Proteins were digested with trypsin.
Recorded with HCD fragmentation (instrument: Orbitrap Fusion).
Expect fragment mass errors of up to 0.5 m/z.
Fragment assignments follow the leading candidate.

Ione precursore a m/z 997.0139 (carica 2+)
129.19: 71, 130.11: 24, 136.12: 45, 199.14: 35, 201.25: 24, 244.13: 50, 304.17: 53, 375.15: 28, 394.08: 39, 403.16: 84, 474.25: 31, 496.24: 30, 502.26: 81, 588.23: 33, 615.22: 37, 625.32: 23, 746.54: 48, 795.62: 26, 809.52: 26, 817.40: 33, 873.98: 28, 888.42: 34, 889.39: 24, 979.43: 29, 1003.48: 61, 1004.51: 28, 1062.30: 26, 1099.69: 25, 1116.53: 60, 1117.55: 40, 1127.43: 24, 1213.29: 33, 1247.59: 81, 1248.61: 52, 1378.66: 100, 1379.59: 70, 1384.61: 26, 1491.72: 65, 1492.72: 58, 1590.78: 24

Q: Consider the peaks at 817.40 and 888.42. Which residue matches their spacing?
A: They sit 71.02 apart, and that matches alanine (A) (residue mass 71.04).

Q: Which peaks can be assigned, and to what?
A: {"y5": 588.23, "y7 +TK": 817.40, "y8 +A": 888.42, "y9 +D": 1003.48, "y10 +L": 1116.53, "y11 +M": 1247.59, "y12 +M": 1378.66, "y13 +I": 1491.72, "y13(2+)": 746.54, "y14 +V": 1590.78, "b3 +TSD": 304.17, "b4 +V": 403.16, "b6 +VI": 615.22, "a4": 375.15, "a5": 474.25, "b5 or y9(2+)": 502.26, "y8 isotope": 889.39, "y9 isotope": 1004.51, "y10 isotope": 1117.55, "y11 isotope": 1248.61, "y12 isotope": 1379.59, "y13 isotope": 1492.72}

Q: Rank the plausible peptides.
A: TSDVVIMMLDATKGEVQR
Conf.: high
Not ruled out: none close